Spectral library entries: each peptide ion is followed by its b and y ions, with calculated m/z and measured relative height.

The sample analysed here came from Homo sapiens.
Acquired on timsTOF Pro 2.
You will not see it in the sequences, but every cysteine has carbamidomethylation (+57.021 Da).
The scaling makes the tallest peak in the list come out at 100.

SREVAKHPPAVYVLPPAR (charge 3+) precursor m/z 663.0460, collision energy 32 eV
-----
440.262,46% y4
453.251,59% b8++
472.251,28% b4
537.296,59% b10++
553.346,21% y5
586.830,70% b11++
590.348,85% y11++
652.414,100% y6
658.877,38% y12++
668.362,59% b12++
671.383,37% b6
717.896,38% b13++
774.438,51% b14++
808.442,94% b7
815.477,28% y7
914.546,33% y8
985.583,27% y9
1082.636,30% y10
1179.688,32% y11
-----

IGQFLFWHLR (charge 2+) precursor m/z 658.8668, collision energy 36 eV
-----
288.203,66% y2
299.171,52% b3
425.262,54% y3
446.240,34% b4
559.324,49% b5
611.341,74% y4
758.410,64% y5
871.494,100% y6
892.472,27% b7
1018.562,12% y7
1029.531,23% b8
1203.642,39% y9
-----

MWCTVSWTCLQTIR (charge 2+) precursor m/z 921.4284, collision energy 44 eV
-----
318.127,48% b2
517.309,43% y4
579.205,42% b4
630.393,58% y5
678.274,69% b5
765.306,29% b6
790.424,100% y6
891.472,55% y7
1052.433,85% b8
1077.551,46% y8
1164.583,47% y9
1212.464,32% b9
1263.651,21% y10
1325.548,30% b10
1364.699,41% y11
1524.730,36% y12
-----

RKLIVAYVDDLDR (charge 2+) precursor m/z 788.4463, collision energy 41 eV
-----
403.230,89% y3
518.257,78% y4
681.477,55% b6
844.540,100% b7
966.453,48% y8
1058.636,53% b9
1065.521,20% y9
1173.663,70% b10
1178.605,78% y10
1401.774,47% b12
1419.784,46% y12
-----

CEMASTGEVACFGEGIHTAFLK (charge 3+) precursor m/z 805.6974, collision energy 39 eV
-----
290.081,50% b2
358.708,72% y6++
407.265,95% y3
421.121,76% b3
478.302,41% y4
492.158,69% b4
536.793,76% y10++
579.350,27% y5
610.327,79% y11++
680.238,50% b6
690.342,52% y12++
716.409,42% y6
725.861,49% y13++
737.259,12% b7
775.395,14% y14++
839.917,83% y15++
866.302,75% b8
868.427,88% y16++
886.515,54% y8
918.951,44% y17++
962.467,49% y18++
965.370,6% b9
997.986,50% y19++
1015.557,69% y9
1036.407,32% b10
1063.506,100% y20++
1072.579,36% y10
1219.647,47% y11
1379.678,25% y12
1450.715,40% y13
-----

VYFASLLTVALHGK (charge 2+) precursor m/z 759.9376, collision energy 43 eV
-----
204.134,5% y2
341.193,40% y3
410.207,22% b3
454.277,40% y4
481.245,35% b4
525.314,66% y5
568.277,61% b5
624.383,22% y6
681.361,28% b6
725.430,100% y7
794.445,29% b7
838.515,90% y8
951.599,53% y9
994.561,69% b9
1038.631,76% y10
1109.668,37% y11
1256.736,14% y12
1419.799,42% y13
-----

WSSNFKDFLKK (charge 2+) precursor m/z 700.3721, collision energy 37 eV
-----
274.119,82% b2
622.262,74% b5
750.357,50% b6
778.482,62% y6
865.384,58% b7
925.551,55% y7
1039.594,100% y8
1125.536,92% b9
1126.625,35% y9
1213.658,49% y10
1253.631,44% b10
-----

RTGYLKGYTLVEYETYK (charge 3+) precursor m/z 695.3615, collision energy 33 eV
-----
411.224,28% y3
470.256,84% b8++
520.780,61% b9++
573.290,69% y9++
577.322,41% b10++
591.325,40% b5
626.856,62% b11++
654.822,68% y10++
691.377,61% b12++
703.330,63% y5
719.420,41% b6
772.909,44% b13++
776.441,36% b7
832.372,71% y6
931.441,59% y7
939.505,35% b8
1040.552,27% b9
1044.525,68% y8
1145.573,100% y9
1153.636,56% b10
1252.705,44% b11
1365.657,71% y11
-----

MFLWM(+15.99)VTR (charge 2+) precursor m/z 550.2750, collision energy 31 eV
-----
279.116,66% b2
375.235,78% y3
392.200,78% b3
522.270,100% y4
708.350,58% y5
821.434,89% y6
968.502,24% y7
-----

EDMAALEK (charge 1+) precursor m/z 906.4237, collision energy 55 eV
-----
389.239,78% y3
447.154,61% b4
460.277,48% y4
518.192,59% b5
531.314,61% y5
631.276,62% b6
662.354,100% y6
-----

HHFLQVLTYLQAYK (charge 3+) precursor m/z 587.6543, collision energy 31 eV
-----
275.125,29% b2
332.172,44% b5++
381.213,40% y3
381.706,56% b6++
422.194,64% b3
509.272,29% y4
535.278,45% b4
570.303,42% b9++
622.356,32% y5
663.336,94% b5
726.393,14% b12++
762.405,75% b6
785.419,33% y6
812.448,32% y13++
875.489,19% b7
886.467,100% y7
976.536,8% b8
999.551,28% y8
1098.619,20% y9
-----